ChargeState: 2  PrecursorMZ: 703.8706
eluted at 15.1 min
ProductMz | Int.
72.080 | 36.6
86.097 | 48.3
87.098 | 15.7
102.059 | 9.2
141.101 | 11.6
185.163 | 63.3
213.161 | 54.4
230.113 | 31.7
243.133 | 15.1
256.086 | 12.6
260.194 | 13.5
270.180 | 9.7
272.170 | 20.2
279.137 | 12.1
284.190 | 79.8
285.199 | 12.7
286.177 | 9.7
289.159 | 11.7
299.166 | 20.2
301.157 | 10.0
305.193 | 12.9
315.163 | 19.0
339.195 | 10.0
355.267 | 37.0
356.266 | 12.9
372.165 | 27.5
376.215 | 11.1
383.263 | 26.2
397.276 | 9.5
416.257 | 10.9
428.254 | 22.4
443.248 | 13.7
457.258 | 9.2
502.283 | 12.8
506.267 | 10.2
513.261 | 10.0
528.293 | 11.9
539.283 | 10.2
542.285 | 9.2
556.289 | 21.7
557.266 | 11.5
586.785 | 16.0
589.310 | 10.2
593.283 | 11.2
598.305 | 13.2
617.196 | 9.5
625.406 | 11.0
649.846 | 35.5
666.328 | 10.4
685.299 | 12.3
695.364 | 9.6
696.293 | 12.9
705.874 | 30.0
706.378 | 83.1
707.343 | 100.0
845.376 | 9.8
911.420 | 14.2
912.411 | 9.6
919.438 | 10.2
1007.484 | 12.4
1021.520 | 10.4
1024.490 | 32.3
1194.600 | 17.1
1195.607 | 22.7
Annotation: 376.22 y4, 539.28 y5, 911.42 y8, 1024.49 y9, 1194.60 y11, 213.16 b2, 383.26 b4, 1007.48 y9-NH3, 185.16 a2, 355.27 a4, 695.36 precursor-NH3++, 230.11 internal TGA, 270.18 internal VAV, 72.08 immonium V, 86.10 immonium L/I, 1195.61 y11 13C
Suggested sequence: LVAVLENEYTGAK
Confidence: highly likely
Calculated mass: 1405.7453 Da
Precursor error: -13.2 ppm
Explained intensity: 33%
Cleavages seen: 5 of 12
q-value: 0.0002
Protein match: Dimethylglycine dehydrogenase subunit (dgcA, Q88R24)
Location: 591-603
Protein's organism: Pseudomonas putida

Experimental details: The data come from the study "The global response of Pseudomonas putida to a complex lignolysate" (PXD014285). Sample organism: Pseudomonas putida KT2440. Recorded for this sample: strain: KT2440; material: cell pellet; time: 10 hours. Digestion was done with trypsin. Acquired on 6550 iFunnel Q-TOF LC/MS.